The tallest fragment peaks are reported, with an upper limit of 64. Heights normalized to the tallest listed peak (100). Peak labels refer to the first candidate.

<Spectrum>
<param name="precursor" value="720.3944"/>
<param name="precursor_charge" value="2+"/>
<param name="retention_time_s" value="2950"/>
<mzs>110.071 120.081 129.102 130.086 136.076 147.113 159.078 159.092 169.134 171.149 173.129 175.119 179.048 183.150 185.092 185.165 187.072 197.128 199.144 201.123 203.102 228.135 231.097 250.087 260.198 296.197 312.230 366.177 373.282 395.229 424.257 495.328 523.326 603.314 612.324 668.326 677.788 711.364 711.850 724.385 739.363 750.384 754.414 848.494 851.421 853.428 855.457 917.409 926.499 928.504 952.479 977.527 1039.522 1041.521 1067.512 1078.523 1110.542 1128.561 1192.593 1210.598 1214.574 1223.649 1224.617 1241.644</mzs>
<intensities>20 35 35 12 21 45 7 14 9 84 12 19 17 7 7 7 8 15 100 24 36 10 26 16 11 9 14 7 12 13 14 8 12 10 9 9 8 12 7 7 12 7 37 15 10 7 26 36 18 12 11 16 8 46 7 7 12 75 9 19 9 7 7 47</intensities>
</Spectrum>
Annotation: 147.113 is y1 +K; 395.229 is y3 +TF; 754.414 is y6 +PYV; 855.457 is y7 +T; 926.499 is y8 +A; 1041.521 is y9 +N[Deamidated]; 1128.561 is y10 +S; 1241.644 is y11 +L; 199.144 is b2 +VV; 312.230 is b3 +L; 129.102 is y1-H2O; 130.086 is y1-NH3; 1110.542 is y10-H2O; 1224.617 is y11-NH3; 612.324 is y11-H2O++; 171.149 is a2; 159.078 is internal-N[Deamidated]A-CO; 173.129 is internal-LS-CO; 187.072 is internal-N[Deamidated]A; 201.123 is internal-LS; 120.081 is F immonium; 136.076 is Y immonium
Candidates, best first:
1. VVLSN[Deamidated]ATPYVTFK (99%)
Molecular formula: C68H106N14O20
Calculated mass: 1438.7708 Da
Mass error: +2.4 ppm
Bonds covered: 8 of 12
Residues the ladder does not order: P8-V10, T11-F12

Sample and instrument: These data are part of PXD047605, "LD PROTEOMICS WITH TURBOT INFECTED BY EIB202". Sample origin: Scophthalmus maximus. Experimental condition: material: liver lipid droplets; time: 48 hours post-injection; treatment: PBS injection (control). Protein cleavage by trypsin. Instrument: Q Exactive HF, HCD.